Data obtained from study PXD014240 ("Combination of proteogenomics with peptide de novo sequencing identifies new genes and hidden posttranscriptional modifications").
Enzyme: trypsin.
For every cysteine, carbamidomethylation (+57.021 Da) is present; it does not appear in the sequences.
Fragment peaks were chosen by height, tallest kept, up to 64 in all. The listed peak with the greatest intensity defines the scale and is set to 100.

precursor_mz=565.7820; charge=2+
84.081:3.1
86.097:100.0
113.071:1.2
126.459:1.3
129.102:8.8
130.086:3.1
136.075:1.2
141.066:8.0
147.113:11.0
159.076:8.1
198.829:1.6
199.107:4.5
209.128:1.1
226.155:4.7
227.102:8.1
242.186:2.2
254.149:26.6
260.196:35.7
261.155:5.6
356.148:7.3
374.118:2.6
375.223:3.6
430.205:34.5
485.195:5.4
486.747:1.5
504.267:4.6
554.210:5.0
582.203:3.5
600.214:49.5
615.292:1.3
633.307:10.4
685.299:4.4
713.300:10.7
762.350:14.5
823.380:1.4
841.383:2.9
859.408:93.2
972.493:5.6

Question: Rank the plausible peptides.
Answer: {"GTLPEEEDIK": "99%"}

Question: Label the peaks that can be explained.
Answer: 84.081: K-NH3 immonium, 86.097: L/I immonium, 129.102: y1-H2O, 130.086: y1-NH3, 141.066: b2-H2O, 147.113: y1, 159.076: b2, 199.107: int PE-CO, 227.102: int PE, 242.186: y2-H2O, 254.149: b3-H2O, 260.196: y2, 356.148: int PEE, 374.118: int EED, 375.223: y3, 430.205: y7 2+, 486.747: y8 2+, 504.267: y4, 600.214: int PEEED, 615.292: y5-H2O, 633.307: y5, 713.300: int PEEEDI, 762.350: y6, 859.408: y7, 972.493: y8

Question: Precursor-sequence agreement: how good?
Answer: Using the theoretical m/z of 565.7824, one obtains an error of -0.7 ppm.

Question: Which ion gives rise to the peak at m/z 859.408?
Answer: m/z 859.408 is labelled y7, which refers to the last 7 residues (PEEEDIK), charge 1+.

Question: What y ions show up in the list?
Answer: y1, y2, y3, y4, y5, y6, y7 and y8.